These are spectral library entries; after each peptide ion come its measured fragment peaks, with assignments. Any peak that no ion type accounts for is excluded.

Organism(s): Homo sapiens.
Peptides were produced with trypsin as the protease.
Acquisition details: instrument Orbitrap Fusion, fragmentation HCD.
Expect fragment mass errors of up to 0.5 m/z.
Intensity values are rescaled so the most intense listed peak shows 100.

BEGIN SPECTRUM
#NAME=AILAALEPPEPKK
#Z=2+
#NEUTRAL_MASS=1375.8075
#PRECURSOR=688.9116
129.09 (32) y1-H2O
147.17 (18) y1
157.10 (49) a2
185.10 (100) b2
298.21 (29) b3
341.20 (9) a4
369.20 (26) b4
372.34 (19) y3
412.21 (8) a5
440.27 (21) b5
553.42 (9) b6
695.42 (95) y6
696.41 (36) y6 isotope
806.50 (12) y7-H2O
824.40 (18) y7
937.53 (30) y8
938.45 (14) y8 isotope
1008.56 (32) y9
1009.57 (12) y9 isotope
1079.59 (26) y10
1080.63 (17) y10 isotope
1192.67 (19) y11
1193.66 (10) y11 isotope
END SPECTRUM
Conf.: confident